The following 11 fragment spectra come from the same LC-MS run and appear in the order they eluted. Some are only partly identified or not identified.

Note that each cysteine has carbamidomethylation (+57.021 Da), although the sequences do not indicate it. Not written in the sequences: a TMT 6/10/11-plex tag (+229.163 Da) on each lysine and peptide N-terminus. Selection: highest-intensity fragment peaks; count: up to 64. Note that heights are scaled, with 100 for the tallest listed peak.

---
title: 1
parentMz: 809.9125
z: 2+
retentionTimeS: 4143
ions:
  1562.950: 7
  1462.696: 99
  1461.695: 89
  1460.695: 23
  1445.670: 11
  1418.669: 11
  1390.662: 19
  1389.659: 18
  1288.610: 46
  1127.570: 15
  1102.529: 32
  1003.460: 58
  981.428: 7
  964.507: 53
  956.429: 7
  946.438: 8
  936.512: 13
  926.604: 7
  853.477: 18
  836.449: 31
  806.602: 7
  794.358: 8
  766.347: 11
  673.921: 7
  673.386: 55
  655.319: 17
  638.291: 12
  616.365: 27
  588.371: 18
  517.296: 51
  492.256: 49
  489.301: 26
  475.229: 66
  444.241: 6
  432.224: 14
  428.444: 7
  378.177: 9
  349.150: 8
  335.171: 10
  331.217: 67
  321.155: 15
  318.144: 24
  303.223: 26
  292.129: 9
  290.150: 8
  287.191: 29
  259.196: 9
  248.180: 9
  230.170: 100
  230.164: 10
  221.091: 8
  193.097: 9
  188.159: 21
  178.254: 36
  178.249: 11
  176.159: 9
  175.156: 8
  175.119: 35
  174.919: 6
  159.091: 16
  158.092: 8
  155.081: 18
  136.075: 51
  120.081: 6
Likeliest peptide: TWVGYQYPGYR (prob. 99%)
Mods: only the fixed ones
Matched intensity: 65%
Annotation:
Imm-Y 136.075
int PG 155.081
y1-NH3 158.092
Imm-W 159.091
y1 175.119
int GY-CO 193.097
int GY 221.091
whole tag 230.170
int YQ 292.129
a1 303.223
int YPG 318.144
y2-NH3 321.155
b1 331.217
int GYQ 349.150
y3-NH3 378.177
y4-NH3 475.229
a2 489.301
y4 492.256
b2 517.296
a3 588.371
b3 616.365
y5-NH3 638.291
y5 655.319
b4 673.386
y6-NH3 766.347
b5 836.449
a6 936.512
y7 946.438
b6 964.507
y8 1003.460
y9 1102.529
b7 1127.570
y10 1288.610

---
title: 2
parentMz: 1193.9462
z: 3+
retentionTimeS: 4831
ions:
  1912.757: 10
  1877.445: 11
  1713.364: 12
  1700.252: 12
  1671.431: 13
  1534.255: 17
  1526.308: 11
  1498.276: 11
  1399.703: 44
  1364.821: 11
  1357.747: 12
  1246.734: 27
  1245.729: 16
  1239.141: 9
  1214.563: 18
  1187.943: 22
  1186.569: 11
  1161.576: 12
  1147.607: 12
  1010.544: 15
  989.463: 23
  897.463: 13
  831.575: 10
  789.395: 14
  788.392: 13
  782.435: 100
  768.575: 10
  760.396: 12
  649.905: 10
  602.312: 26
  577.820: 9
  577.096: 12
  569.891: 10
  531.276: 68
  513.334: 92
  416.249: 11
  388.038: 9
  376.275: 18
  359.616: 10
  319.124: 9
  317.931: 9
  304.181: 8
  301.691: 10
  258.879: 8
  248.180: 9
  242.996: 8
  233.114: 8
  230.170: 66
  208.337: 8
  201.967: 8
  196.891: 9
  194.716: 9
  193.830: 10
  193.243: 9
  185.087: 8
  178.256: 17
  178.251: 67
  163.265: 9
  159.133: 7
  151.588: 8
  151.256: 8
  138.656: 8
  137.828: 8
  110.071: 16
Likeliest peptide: WDAWSN(+0.98)SHHSDSLLSLRPLHIDGPDHK (prob. 55%); or WDAWSNSHHSDSLLSLRPLHIDGPDHK selected as M+1 (prob. 35%)
Organism: Bos taurus
Annotation under the best match:
Imm-H 110.071
whole tag 230.170
y1 376.275
b1 416.249
y2 513.334
b2 531.276
b3 602.312
a4 760.396
y5 782.435
b4 788.392
y6 897.463
y7 1010.544
y8 1147.607
parent-H2O³⁺ 1187.943
y10 1357.747
b22²⁺ 1399.703
b25²⁺ 1534.255

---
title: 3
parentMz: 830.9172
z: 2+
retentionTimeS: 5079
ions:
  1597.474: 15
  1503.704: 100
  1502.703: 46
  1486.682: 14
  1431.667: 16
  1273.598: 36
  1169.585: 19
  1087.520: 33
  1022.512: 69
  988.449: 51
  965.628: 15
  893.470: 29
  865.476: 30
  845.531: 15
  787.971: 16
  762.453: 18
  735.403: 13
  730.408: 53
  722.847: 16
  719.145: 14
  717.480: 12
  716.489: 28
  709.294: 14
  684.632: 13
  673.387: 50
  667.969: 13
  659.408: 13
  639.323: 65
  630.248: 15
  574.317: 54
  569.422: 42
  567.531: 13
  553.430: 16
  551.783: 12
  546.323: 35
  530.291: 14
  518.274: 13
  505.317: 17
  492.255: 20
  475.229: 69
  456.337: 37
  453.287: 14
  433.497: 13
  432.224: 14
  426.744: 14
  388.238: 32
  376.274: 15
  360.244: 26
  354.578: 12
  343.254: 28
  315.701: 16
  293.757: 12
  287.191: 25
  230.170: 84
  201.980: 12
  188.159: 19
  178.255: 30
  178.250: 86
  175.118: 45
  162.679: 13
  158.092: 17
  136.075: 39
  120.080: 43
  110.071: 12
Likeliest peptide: GTWVGYEFPGYR (prob. 99%)
Mods: only the fixed ones
Matched intensity: 51%
Annotation:
Imm-F 120.080
Imm-Y 136.075
y1-NH3 158.092
y1 175.118
whole tag 230.170
b1 287.191
a2 360.244
b2 388.238
y4-NH3 475.229
y4 492.255
a3 546.323
b3 574.317
y5 639.323
b4 673.387
b5 730.408
a6 865.476
b6 893.470
y8 988.449
b7 1022.512
y9 1087.520
b8 1169.585
y10 1273.598

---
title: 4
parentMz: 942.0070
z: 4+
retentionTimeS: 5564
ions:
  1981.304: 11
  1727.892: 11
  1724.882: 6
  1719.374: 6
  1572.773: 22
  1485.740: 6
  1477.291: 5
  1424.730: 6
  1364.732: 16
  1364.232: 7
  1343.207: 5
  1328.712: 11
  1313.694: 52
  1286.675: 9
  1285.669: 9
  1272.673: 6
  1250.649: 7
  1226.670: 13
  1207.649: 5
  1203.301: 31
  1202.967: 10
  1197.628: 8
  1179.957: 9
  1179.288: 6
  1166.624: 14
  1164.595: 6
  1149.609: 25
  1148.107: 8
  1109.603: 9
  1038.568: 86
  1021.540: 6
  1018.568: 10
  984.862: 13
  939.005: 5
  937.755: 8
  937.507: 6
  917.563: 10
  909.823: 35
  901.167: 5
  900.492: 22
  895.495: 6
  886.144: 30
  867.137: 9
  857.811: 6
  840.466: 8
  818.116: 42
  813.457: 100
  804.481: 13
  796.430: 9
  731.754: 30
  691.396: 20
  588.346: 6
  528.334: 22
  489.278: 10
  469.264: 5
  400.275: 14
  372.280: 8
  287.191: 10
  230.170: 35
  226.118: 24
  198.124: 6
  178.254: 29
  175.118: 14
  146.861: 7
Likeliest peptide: GLQYLLE(-18.01)KGDYKDSGDFGAPQPQVQSVR (prob. 30%); or GLQYLLEKGDYKD(-18.01)SGDFGAPQPQVQSVR (prob. 25%); or GLQYLLEKGD(-18.01)YKDSGDFGAPQPQVQSVR (prob. 25%); or other (prob. 20%)
Organism: Bos taurus
Annotation under the best match:
y1 175.118
int PQ-CO 198.124
int PQ 226.118
whole tag 230.170
b1 287.191
a2 372.280
b2 400.275
y4 489.278
b3 528.334
y5 588.346
b4 691.396
b13³⁺ 731.754
y7-NH3 796.430
b5 804.481
y7 813.457
b16³⁺ 818.116
b17³⁺ 867.137
b18³⁺ 886.144
b19³⁺ 909.823
b6 917.563
parent-H2O⁴⁺ 937.507
parent-NH3⁴⁺ 937.755
b21³⁺ 984.862
y9-NH3 1021.540
y9 1038.568
y10 1109.603
y11-NH3 1149.609
y11 1166.624
b16²⁺ 1226.670
y12 1313.694
b18²⁺ 1328.712
b19²⁺ 1364.232
b19²⁺+i 1364.732
y22²⁺ 1424.730
y14 1485.740
y15 1572.773

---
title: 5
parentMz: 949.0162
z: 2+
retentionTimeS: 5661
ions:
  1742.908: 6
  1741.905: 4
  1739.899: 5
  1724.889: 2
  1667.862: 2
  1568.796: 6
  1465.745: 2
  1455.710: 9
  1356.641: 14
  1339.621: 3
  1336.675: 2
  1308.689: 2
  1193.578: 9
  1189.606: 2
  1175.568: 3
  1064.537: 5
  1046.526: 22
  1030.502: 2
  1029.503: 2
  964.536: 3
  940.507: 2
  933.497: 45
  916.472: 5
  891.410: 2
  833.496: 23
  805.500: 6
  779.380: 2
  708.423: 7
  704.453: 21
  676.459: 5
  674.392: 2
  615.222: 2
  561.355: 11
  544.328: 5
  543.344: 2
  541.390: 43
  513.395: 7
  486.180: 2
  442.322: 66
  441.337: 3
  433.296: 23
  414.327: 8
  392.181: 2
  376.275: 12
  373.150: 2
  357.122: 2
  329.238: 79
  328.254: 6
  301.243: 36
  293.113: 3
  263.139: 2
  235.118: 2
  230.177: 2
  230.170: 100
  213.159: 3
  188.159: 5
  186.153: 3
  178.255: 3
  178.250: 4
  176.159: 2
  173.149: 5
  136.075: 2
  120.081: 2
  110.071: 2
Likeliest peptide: VIVYEME(-18.01)NFQGK (prob. 90%)
Mods: dehydration on E7
Matched intensity: 90%
Organism: Bos taurus
Annotation:
Imm-F 120.081
Imm-Y 136.075
int IV 213.159
whole tag 230.170
int VY 263.139
int YE 293.113
a1 301.243
b1 329.238
int ME(-18.01)N 357.122
int E(-18.01)NF 373.150
y1 376.275
int VYE 392.181
a2 414.327
y2 433.296
b2 442.322
a3 513.395
b3 541.390
y3-H2O 543.344
y3-NH3 544.328
y3 561.355
a4 676.459
b4 704.453
y4 708.423
a5 805.500
b5 833.496
y6-NH3 916.472
y6 933.497
parent-NH3²⁺ 940.507
b6 964.536
y7-H2O 1046.526
y7 1064.537
y8-H2O 1175.568
b8 1189.606
y8 1193.578
a9 1308.689
b9 1336.675
y9-NH3 1339.621
y9 1356.641
y10 1455.710
y11 1568.796

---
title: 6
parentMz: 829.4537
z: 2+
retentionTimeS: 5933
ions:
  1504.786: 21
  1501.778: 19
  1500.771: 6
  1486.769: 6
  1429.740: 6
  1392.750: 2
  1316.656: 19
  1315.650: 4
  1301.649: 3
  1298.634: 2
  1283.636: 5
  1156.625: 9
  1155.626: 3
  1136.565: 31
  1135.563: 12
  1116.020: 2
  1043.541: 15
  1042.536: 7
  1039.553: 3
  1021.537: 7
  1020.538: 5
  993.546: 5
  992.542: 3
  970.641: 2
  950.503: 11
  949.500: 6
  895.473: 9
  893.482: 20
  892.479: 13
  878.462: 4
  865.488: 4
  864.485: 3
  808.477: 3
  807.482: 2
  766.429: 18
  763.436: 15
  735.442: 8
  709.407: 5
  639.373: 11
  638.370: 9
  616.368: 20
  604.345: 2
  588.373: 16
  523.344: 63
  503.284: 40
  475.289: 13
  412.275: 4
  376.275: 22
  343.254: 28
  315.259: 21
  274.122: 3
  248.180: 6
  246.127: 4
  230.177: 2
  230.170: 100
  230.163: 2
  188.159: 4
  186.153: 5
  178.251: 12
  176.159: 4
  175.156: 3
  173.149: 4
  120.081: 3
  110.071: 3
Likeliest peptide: LCLFEGAN(+0.98)FK (prob. 99%)
Mods: deamidation on N8
Matched intensity: 63%
Organism: Bos taurus
Annotation:
Imm-F 120.081
whole tag 230.170
int CL-CO 246.127
int CL 274.122
a1 315.259
b1 343.254
y1 376.275
a2 475.289
b2 503.284
y2 523.344
a3 588.373
b3 616.368
y3 638.370
y4 709.407
a4 735.442
b4 763.436
y5 766.429
a5 864.485
b5 892.479
y6 895.473
b6 949.500
a7 992.542
b7 1020.538
y7 1042.536
b8 1135.563
y8 1155.626
y9-NH3 1298.634
y9 1315.650

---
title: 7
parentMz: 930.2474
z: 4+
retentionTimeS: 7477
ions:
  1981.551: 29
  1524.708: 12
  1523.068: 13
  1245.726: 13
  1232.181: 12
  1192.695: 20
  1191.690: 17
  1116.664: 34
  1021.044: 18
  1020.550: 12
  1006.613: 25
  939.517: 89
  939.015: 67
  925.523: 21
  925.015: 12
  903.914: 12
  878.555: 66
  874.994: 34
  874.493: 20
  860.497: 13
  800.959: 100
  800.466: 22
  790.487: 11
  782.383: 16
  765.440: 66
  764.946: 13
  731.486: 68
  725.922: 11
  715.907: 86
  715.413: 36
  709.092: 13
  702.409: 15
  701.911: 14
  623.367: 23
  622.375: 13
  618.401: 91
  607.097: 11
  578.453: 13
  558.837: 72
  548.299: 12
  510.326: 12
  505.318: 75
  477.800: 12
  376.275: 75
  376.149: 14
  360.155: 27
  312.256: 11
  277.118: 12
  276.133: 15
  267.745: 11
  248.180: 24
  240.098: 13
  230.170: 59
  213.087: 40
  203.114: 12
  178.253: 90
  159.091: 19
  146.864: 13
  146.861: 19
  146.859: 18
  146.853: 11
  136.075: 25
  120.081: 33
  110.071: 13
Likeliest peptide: SVKVEN(+0.98)GAWVAFEYPDFQGQQFILEK (prob. 90%)
Mods: deamidation on N6
Matched intensity: 67%
Organism: Bos taurus
Annotation:
Imm-F 120.081
Imm-Y 136.075
Imm-W 159.091
int PD 213.087
whole tag 230.170
int FQ 276.133
int FE 277.118
int PDF 360.155
int YPD 376.149
y1 376.275
y2 505.318
b6²⁺ 558.837
y3 618.401
b9²⁺ 715.907
y4 731.486
b10²⁺ 765.440
b11²⁺ 800.959
b12²⁺ 874.493
b12²⁺+i 874.994
y5 878.555
b13²⁺ 939.015
b13²⁺+i 939.517
y6 1006.613
b14²⁺ 1020.550
b14²⁺+i 1021.044
b6 1116.664
y8 1191.690
y8+i 1192.695

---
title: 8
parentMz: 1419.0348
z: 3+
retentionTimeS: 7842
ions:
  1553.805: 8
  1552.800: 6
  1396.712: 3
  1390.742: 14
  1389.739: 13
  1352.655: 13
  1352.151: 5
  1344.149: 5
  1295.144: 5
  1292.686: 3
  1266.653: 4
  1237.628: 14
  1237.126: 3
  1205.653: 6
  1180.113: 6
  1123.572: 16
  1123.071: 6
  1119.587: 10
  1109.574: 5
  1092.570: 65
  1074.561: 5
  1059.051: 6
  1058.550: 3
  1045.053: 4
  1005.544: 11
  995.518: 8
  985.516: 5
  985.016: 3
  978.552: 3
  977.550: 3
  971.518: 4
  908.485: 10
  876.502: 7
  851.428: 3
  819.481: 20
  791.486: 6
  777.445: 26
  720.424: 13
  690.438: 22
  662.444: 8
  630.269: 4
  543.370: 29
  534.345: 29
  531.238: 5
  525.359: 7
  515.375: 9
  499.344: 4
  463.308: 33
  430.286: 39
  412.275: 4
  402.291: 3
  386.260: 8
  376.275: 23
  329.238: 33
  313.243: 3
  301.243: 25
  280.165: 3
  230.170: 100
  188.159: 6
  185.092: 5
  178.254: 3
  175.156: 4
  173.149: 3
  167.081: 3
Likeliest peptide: VTLFEGENFQ(+0.98)GCKFELNDDYPSLPSMGWASK (prob. 50%); or VTLFEGENFQGCKFELN(+0.98)DDYPSLPSMGWASK (prob. 40%)
Organism: Bos taurus
Annotation under the best match:
int PS-H2O 167.081
int PS 185.092
whole tag 230.170
a1 301.243
b1 329.238
y1 376.275
a2 402.291
b2-H2O 412.275
b2 430.286
y2 463.308
a3 515.375
b3-H2O 525.359
y3 534.345
b3 543.370
int PSMGWA 630.269
a4 662.444
b4 690.438
y4 720.424
y5 777.445
a5 791.486
b5 819.481
b6 876.502
y6 908.485
a7 977.550
a7+i 978.552
b13²⁺ 985.516
y7 995.518
b7 1005.544
b14²⁺ 1059.051
y8-H2O 1074.561
y8 1092.570
b8 1119.587
b15²⁺ 1123.572
b16²⁺ 1180.113
y9 1205.653
b17²⁺ 1237.126
b9 1266.653
y10 1292.686
b19²⁺ 1352.151
b19²⁺+i 1352.655
y11 1389.739
y11+i 1390.742
y12 1552.800
y12+i 1553.805

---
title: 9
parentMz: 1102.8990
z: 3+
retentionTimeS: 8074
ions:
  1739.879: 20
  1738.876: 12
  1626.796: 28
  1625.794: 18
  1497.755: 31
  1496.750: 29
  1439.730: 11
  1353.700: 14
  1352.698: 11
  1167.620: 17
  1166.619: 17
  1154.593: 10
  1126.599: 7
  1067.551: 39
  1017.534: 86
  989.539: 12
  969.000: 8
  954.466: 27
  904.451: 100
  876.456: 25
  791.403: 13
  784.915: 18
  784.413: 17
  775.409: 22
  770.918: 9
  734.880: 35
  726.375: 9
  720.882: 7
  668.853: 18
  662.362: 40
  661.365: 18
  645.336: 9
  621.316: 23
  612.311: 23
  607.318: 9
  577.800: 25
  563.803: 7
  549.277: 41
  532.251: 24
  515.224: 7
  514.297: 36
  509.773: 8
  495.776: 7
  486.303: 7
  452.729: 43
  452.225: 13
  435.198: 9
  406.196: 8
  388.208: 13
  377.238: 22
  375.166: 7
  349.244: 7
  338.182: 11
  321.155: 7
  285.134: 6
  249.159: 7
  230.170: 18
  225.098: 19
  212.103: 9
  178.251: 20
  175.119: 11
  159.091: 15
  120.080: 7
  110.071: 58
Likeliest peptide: FHFNEIHSLNVLEGSWVLYELPNYR selected as M+1 (prob. 90%)
Mods: only the fixed ones
Matched intensity: 92%
Organism: Bos taurus
Annotation:
Imm-H 110.071
Imm-F 120.080
Imm-W 159.091
y1 175.119
int PN 212.103
int HS 225.098
whole tag 230.170
int HF 285.134
y2-NH3 321.155
y2 338.182
a1 349.244
int PNY 375.166
b1 377.238
b4²⁺ 388.208
int LYE 406.196
y3-NH3 435.198
y3 452.225
b5²⁺ 452.729
a2 486.303
b2 514.297
y4-NH3 532.251
y4 549.277
b7²⁺ 577.800
b8-H2O²⁺ 612.311
b8²⁺ 621.316
y5-NH3 645.336
b3 661.365
y5 662.362
b9-H2O²⁺ 668.853
b10²⁺ 734.880
b4 775.409
b11²⁺ 784.413
b11²⁺+i 784.915
y6 791.403
a5 876.456
b5 904.451
y7 954.466
a6 989.539
b6 1017.534
y8 1067.551
a7 1126.599
b7 1154.593
y9 1166.619
b18-H2O²⁺ 1167.620
y10 1352.698
y10+i 1353.700
y11 1439.730
y12 1496.750
y12+i 1497.755
y13 1625.794
y13+i 1626.796
y14 1738.876
y14+i 1739.879

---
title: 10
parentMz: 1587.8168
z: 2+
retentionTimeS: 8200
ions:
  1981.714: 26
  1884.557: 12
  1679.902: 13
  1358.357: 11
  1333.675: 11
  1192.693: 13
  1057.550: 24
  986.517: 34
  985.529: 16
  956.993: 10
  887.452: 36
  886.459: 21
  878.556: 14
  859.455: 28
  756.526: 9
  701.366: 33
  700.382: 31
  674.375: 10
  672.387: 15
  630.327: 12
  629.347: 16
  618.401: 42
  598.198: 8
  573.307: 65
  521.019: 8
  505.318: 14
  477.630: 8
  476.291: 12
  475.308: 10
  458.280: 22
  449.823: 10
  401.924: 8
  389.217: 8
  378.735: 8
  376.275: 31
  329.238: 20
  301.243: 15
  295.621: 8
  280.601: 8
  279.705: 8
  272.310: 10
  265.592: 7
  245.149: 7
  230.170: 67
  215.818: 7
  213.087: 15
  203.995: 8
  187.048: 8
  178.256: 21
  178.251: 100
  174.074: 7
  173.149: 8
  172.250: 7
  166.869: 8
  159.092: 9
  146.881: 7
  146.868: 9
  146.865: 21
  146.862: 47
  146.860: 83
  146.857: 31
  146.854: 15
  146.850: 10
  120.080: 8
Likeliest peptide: VEN(+0.98)GAWVAFEYPDFQGQQFILEK (prob. 98%)
Mods: deamidation on N3
Matched intensity: 39%
Organism: Bos taurus
Annotation:
Imm-F 120.080
Imm-W 159.092
whole tag 230.170
a1 301.243
b1 329.238
y1 376.275
int QFI 389.217
b2 458.280
y2 505.318
b3 573.307
y3 618.401
b4 630.327
b5 701.366
a6 859.455
y5 878.556
b6 887.452
b7 986.517
b8 1057.550

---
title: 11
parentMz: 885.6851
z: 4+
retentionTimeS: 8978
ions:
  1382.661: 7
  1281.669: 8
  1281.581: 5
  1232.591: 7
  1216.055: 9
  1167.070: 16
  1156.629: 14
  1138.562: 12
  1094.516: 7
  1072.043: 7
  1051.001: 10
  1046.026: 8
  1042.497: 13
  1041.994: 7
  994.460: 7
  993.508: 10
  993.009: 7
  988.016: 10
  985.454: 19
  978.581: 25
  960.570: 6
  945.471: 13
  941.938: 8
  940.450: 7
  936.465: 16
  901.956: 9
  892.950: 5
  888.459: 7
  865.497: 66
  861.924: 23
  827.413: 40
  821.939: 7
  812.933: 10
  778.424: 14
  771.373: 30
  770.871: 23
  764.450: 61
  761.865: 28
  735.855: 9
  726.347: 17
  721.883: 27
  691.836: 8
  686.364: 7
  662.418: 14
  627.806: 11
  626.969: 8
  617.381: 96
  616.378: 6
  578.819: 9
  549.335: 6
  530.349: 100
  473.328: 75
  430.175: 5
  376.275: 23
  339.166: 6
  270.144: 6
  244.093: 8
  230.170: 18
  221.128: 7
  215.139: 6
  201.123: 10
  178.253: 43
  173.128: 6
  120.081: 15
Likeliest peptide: YRLPS(+79.97)NVDQSALSCSLSADGMLTFSGPK (prob. 90%)
Mods: phosphorylation on S5
Matched intensity: 84%
Organism: Bos taurus
Annotation:
Imm-F 120.081
int LS-CO 173.128
int LS 201.123
int LT 215.139
whole tag 230.170
int DQ 244.093
y1 376.275
y2 473.328
y3 530.349
b2 549.335
b8-H3PO4²⁺ 578.819
y4 617.381
b8²⁺ 627.806
b3 662.418
b10-H3PO4²⁺ 686.364
b9²⁺ 691.836
b11-H3PO4²⁺ 721.883
b10-H2O²⁺ 726.347
b11-H2O²⁺ 761.865
y5 764.450
b11²⁺ 770.871
b11²⁺+i 771.373
b12-H3PO4²⁺ 778.424
b13-H3PO4²⁺ 821.939
b12²⁺ 827.413
b13-H2O²⁺ 861.924
y6 865.497
b14-H3PO4²⁺ 901.956
b14-H2O²⁺ 941.938
b15-H3PO4²⁺ 945.471
y7-H2O 960.570
y7 978.581
b15-H2O²⁺ 985.454
b15²⁺ 994.460
b16-H2O²⁺ 1041.994
b16-NH3²⁺ 1042.497
b16²⁺ 1051.001
b17²⁺ 1094.516
b19-H3PO4²⁺ 1138.562
b8-H3PO4 1156.629
b20-H3PO4²⁺ 1167.070
b20²⁺ 1216.055
b21-H3PO4²⁺ 1232.591
b21²⁺ 1281.581
y10 1281.669
b9 1382.661

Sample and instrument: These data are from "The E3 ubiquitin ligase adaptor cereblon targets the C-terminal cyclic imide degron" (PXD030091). Species listed for the study: Homo sapiens and Bos taurus. The study maps C-terminal cyclic imide post-translational modifications in proteins and tests whether the E3 ligase adaptor cereblon recognises them as degrons. Proteomes of tissues (red blood cells, bovine lens) and human cell lines were profiled by TMT-labelled quantitative proteomics to see how cereblon regulates these modifications globally. Sample conditions: material: eye lens; extract: tryptic peptides, high-pH reversed-phase fraction; fraction: 4. Proteolysis was carried out with trypsin. Recorded with HCD fragmentation (instrument: Orbitrap Fusion Lumos).